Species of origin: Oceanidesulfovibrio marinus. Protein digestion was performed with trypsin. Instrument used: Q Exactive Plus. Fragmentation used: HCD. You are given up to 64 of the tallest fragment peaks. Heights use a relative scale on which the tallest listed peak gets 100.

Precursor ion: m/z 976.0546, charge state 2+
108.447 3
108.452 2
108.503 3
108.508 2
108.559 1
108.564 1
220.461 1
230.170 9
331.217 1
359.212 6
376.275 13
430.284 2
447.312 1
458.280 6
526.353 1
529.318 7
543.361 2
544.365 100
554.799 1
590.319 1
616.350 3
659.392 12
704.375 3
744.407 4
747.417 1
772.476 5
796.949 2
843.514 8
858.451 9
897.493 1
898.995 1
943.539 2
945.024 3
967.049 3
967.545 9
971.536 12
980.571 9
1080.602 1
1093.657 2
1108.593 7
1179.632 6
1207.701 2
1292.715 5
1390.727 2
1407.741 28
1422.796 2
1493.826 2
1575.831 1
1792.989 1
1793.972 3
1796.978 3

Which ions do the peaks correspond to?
{"376.275": "y1", "447.312": "y2", "544.365": "y3", "659.392": "y4", "772.476": "y5", "843.514": "y6", "980.571": "y7", "1093.657": "y8", "1207.701": "y9", "1422.796": "y11", "1493.826": "y12", "747.417": "y12^2+", "796.949": "y13^2+", "359.212": "b1", "458.280": "b2", "529.318": "b3", "616.350": "b4", "744.407": "b5", "858.451": "b6", "971.536": "b7", "1108.593": "b8", "554.799": "b8^2+", "1179.632": "b9", "590.319": "b9^2+", "1292.715": "b10", "1407.741": "b11", "704.375": "b11^2+", "1575.831": "b13", "526.353": "y3-18", "331.217": "a1", "430.284": "a2", "943.539": "a7", "1080.602": "a8", "967.049": "prec-18^2+", "967.545": "prec-17^2+", "230.170": "intact tag"}

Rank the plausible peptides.
(tmt)-EVASQNIHAIDPAK(tmt) (99%)

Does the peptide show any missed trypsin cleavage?
None present.

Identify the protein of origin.
4Fe-4S dicluster domain-containing protein (E8L03_10985, A0ABX6NFS2), residues 536 to 549 (not unique: other genes encoding it, 1).

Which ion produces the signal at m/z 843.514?
You are looking at y6 at m/z 843.514, which corresponds to the last 6 residues (AIDPAK), charge 1+.

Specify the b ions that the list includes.
b1, b2, b3, b4, b5, b6, b7, b8, b9, b10, b11 and b13.